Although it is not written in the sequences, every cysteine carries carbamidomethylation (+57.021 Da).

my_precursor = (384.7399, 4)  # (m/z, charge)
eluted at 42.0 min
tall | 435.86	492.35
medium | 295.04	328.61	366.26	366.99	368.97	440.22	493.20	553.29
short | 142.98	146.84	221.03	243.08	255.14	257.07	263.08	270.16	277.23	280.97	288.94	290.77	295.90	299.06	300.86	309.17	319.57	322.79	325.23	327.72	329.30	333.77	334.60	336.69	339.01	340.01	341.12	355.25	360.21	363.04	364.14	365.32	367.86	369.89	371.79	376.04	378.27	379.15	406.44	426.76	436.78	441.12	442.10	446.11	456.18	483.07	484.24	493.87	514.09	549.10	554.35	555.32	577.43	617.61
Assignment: RILGLLDTHLKTR
P(correct): 99%
Mass error: -0.2 ppm; Bond coverage: 5 of 12; Residues the ladder does not order: R1-I2, D7-R13
Peak identities:
| m/z | ion |
|---|---|
| 270.16 | b2 |
| 328.61 | y8^3 |
| 333.77 | b6^2 |
| 355.25 | a3 |
| 365.32 | b3-H2O |
| 366.26 | b3-NH3 or y9^3 |
| 435.86 | y7^2 |
| 440.22 | b4 |
| 492.35 | y8^2 |
| 553.29 | b5 |
| 554.35 | b5 M+1 |
| 577.43 | y10^2 |

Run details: Digest: trypsin. The experiment used CID for fragmentation. Fragment m/z values are accurate only to about 0.5.